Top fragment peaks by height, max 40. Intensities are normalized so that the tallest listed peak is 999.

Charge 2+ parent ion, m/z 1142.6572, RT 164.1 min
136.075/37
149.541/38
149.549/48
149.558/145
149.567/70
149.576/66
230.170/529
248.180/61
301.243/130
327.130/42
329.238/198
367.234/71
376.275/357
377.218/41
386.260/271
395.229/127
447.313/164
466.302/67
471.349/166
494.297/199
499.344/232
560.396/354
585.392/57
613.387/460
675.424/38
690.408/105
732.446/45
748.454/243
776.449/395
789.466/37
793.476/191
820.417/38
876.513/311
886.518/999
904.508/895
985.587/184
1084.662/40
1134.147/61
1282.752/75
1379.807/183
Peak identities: none made
Peptide call: no confident match
Observed mass: 2283.300 Da

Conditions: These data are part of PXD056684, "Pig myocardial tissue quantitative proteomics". In terms of species, the sample is from Sus scrofa domesticus. Conditions of this sample: strain: Large White; material: myocardial tissue. The proteins had been digested by trypsin. Acquisition: HCD on Orbitrap Fusion.